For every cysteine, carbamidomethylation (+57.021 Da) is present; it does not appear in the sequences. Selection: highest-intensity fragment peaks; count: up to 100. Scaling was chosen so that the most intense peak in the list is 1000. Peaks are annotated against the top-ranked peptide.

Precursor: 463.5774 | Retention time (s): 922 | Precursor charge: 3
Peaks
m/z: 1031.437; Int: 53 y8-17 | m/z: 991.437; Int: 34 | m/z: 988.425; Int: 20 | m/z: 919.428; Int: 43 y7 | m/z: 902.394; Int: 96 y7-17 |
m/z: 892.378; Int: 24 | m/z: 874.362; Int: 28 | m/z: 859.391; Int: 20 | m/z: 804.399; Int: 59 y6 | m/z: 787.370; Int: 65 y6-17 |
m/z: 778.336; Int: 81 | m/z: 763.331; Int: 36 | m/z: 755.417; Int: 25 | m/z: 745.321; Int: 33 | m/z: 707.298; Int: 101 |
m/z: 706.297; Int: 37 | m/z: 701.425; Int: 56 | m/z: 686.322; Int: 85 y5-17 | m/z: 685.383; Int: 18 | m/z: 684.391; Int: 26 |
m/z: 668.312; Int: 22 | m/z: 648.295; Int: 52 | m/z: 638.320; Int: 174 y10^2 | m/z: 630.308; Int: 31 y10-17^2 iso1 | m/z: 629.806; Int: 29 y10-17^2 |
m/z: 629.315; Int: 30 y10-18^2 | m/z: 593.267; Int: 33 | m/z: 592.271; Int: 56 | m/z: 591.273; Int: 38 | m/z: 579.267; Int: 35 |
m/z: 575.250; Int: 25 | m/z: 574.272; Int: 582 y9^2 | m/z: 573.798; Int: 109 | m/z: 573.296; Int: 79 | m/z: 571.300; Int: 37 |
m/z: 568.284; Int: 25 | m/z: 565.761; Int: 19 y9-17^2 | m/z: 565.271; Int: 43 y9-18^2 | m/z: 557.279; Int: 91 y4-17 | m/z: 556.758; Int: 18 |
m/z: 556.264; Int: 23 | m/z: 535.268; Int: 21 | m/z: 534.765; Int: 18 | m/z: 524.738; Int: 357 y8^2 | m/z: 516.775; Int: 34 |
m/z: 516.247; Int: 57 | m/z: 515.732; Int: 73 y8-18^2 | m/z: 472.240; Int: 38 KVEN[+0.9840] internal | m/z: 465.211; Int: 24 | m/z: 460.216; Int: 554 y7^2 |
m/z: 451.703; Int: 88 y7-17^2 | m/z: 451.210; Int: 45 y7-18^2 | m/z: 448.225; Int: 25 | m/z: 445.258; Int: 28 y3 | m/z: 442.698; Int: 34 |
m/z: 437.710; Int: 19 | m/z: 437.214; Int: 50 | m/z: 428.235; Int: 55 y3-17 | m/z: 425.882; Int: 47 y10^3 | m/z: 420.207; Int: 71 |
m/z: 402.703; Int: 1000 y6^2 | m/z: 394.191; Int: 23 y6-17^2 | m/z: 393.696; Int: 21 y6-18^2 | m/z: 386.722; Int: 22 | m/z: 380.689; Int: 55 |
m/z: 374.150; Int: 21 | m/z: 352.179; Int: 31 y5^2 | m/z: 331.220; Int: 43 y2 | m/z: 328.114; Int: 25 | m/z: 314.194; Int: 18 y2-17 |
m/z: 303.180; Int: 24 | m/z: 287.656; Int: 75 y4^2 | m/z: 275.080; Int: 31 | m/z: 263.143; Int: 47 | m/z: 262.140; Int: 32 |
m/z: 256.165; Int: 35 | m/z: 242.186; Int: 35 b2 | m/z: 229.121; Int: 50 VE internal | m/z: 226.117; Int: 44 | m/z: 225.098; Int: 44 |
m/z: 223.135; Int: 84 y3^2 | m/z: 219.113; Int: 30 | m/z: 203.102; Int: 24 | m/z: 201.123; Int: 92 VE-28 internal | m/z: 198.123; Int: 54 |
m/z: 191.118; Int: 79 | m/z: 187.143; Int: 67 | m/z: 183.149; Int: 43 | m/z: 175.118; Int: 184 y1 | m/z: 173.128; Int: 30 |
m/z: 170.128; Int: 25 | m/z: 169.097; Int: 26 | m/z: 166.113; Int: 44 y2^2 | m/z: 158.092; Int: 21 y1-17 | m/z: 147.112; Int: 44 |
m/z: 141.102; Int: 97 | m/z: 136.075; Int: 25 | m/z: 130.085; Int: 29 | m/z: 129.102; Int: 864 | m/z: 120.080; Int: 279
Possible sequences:
  IKVEN[+0.9840]TEENRR, 99%
Mods: deamidation on N5
Chemical formula: C56H97N19O22
Precursor mass error: +3.5 ppm
Backbone bonds with an ion: 10 of 10
From protein: Fructose-bisphosphate aldolase B (Aldob, Q91Y97)
Location: 47-57
Protein's organism: Mus musculus
Neutral mass: 1387.710 Da
Order not fixed by the main ion series: none

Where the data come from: Sample species: Mus musculus. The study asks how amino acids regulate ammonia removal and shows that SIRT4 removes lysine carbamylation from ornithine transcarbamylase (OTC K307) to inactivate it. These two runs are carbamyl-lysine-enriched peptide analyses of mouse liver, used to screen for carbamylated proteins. Recorded for this sample: material: liver; extract: carbamyl-lysine peptide immunoenrichment. Enzyme: trypsin. Instrument: Orbitrap Fusion Lumos, HCD.